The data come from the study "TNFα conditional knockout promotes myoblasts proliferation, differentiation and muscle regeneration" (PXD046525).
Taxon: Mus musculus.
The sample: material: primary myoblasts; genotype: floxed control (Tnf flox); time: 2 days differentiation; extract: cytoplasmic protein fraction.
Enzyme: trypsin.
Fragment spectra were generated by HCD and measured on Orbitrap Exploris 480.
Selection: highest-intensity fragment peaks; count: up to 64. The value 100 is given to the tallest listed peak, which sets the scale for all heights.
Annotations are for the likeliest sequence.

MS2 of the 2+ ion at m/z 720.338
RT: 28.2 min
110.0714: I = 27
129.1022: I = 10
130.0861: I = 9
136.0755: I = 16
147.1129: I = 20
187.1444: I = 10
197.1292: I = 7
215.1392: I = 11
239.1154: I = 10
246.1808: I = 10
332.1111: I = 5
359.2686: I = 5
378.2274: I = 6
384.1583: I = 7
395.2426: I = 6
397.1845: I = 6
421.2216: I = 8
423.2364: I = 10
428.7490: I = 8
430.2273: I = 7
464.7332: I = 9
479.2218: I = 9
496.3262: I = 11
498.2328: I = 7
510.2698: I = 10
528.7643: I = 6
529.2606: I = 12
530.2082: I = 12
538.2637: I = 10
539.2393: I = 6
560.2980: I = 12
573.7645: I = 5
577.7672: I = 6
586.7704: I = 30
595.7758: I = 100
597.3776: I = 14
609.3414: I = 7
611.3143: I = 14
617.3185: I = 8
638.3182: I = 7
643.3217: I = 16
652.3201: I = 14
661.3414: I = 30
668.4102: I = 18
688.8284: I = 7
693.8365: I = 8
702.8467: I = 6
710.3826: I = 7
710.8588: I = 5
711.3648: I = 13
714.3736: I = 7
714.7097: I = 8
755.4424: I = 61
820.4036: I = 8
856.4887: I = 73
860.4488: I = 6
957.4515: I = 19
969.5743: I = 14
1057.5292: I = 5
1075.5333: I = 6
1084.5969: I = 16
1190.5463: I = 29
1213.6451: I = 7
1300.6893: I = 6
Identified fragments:
  110.0714 imm(H)
  129.1022 y1-H2O
  130.0861 y1-NH3
  136.0755 imm(Y)
  147.1129 y1
  384.1583 b3
  528.7643 y9++
  573.7645 b10-H2O++
  957.4515 y8
Peptide: GYYVHQDMLGEK, probability 90%
Elemental formula: C64H94N16O20S; Calculated mass: 1438.6551 Da; Intensity explained: 14%; From protein: Protein arginine methyltransferase NDUFAF7, mitochondrial (Ndufaf7, Q9CWG8); Measured neutral mass: 1438.661 Da; Order taken from the database: G1-Y3, H5-E11